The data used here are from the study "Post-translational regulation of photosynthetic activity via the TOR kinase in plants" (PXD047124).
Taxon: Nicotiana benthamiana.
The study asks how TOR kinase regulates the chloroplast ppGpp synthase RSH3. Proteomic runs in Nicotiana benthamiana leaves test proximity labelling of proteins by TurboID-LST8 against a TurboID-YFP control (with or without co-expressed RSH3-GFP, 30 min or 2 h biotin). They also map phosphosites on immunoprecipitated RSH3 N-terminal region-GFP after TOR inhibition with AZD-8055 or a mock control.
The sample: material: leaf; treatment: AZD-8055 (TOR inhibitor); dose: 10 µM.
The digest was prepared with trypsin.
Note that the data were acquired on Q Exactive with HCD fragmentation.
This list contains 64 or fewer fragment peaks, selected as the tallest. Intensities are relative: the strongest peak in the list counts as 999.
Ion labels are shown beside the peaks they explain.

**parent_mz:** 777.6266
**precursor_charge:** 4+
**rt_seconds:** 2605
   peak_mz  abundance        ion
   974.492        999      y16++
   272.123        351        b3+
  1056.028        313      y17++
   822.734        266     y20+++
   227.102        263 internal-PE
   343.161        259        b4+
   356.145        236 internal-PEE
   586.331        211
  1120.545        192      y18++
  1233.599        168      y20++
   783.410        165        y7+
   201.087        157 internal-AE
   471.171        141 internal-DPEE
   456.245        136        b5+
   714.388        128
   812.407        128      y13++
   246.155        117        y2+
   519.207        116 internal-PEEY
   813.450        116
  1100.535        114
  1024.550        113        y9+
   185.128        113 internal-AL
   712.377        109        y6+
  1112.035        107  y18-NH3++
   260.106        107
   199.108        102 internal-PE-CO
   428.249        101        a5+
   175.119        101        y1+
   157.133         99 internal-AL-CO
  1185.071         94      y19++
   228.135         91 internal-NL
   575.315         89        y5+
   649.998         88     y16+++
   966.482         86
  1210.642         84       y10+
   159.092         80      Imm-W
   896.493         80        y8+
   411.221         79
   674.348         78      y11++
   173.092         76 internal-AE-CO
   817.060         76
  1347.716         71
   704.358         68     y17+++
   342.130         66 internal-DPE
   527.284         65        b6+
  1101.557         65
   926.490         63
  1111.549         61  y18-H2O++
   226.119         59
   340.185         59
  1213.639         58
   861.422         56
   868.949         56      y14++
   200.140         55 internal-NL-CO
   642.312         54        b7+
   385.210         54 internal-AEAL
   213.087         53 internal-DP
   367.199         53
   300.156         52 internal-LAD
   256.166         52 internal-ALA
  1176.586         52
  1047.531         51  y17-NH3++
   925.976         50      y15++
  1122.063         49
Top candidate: AAEALADPEEYPNLFEHWQIAHSVE(me)AR
Conf.: probable, 85%
Elemental formula: C140H203N37O44
Theoretical neutral mass: 3106.4785 Da
Mass error: -0.4 ppm
Matched intensity: 81%
Bond coverage: 21 of 26
Measured neutral mass: 3106.477 Da
Residues whose order the peaks leave open: A1-E3, F15-E16, S23-E25